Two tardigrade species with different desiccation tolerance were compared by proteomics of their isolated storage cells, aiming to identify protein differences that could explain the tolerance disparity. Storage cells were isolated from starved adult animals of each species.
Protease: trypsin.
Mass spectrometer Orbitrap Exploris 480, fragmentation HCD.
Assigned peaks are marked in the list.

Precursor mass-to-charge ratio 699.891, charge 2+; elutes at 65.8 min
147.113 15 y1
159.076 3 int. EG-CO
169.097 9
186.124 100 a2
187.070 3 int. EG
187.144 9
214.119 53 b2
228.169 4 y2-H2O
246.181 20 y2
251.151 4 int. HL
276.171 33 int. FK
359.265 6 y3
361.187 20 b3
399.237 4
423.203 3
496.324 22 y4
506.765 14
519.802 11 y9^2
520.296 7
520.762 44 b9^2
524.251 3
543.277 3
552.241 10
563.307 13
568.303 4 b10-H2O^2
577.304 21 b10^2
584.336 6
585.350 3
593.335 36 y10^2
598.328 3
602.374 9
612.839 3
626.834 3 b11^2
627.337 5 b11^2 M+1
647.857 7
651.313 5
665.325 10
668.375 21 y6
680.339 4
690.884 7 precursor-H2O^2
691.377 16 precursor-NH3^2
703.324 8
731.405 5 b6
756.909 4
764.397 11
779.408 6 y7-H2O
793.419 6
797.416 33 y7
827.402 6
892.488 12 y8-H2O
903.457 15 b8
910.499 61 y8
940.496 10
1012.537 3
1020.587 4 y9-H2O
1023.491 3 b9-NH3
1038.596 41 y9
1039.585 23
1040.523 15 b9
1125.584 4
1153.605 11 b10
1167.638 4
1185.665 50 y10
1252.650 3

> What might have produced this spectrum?
NVFKLEGDHLVK
P(correct): 99%

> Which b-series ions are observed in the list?
b2, b3, b6, b8, b9, b10 and b11.

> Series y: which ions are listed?
y1, y2, y3, y4, y6, y7, y8, y9 and y10.

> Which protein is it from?
Secretory-abundant heat soluble protein 2 (SAHS2, J7MAN2, Ramazzottius varieornatus), residues 146 to 157.

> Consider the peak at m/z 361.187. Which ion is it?
Peak at m/z 361.187, assigned b3: the first 3 residues (NVF), charge 1+.